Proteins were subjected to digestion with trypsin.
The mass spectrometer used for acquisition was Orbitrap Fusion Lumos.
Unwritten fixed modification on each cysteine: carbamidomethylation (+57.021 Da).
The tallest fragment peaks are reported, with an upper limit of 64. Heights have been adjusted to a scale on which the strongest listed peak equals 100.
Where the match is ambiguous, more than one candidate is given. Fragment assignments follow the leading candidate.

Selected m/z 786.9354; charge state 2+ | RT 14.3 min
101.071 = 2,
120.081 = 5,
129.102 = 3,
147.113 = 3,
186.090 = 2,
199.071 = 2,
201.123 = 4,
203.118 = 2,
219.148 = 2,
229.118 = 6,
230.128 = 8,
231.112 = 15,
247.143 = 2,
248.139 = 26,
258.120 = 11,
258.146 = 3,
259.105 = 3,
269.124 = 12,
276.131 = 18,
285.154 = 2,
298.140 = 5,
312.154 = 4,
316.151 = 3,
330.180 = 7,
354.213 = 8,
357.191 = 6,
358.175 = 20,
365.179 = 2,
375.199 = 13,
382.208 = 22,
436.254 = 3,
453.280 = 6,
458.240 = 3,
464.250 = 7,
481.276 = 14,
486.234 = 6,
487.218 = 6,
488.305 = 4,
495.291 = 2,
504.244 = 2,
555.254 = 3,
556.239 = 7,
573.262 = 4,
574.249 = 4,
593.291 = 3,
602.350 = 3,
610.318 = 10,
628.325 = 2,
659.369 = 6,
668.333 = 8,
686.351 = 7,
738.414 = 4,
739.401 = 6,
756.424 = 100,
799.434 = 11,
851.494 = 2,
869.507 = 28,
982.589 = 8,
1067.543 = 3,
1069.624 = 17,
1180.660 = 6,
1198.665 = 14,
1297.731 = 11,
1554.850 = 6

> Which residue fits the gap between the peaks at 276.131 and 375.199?
Spacing 99.068 -> valine (V), residue mass 99.068.

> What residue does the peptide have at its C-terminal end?
Lysine, K.

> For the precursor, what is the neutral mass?
The value is 1571.856 Da, the product of (m/z − 1.00728) and 2.

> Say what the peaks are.
y(1) +K 147.11; y(4) +LVE 488.31; y(5) +N 602.35; y(6) +G 659.37; y(7) +P 756.42; y(8) +L 869.51; y(9) +L 982.59; y(10) +S 1069.62; b(2) +QF 276.13; b(3) +V 375.20; b(4) +E 504.24; y(1)-H2O 129.10; y(2)-H2O 258.15; y(7)-H2O 738.41; y(7)-NH3 739.40; y(8)-H2O 851.49; y(11)-H2O 1180.66; b(2)-H2O 258.12; b(2)-NH3 259.11; b(3)-H2O 357.19; b(3)-NH3 358.18; b(4)-H2O 486.23; b(4)-NH3 487.22; b(5)-H2O 573.26; b(5)-NH3 574.25; b(6)-H2O 686.35; b(7)-H2O 799.43; b(10)-H2O 1067.54; a(1) 101.07; a(2) 248.14; int. SL 201.12; int. FV-CO 219.15; int. VE 229.12; int. FV 247.14; int. PGN 269.12; int. GNL 285.15; int. VES-H2O 298.14; int. VES 316.15; int. LPGN 382.21; int. PGNLV 481.28; int. PGNLVE 610.32; immonium F 120.08

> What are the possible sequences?
QFVESLLPGNLVEK (high)

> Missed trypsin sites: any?
Missed sites: 0.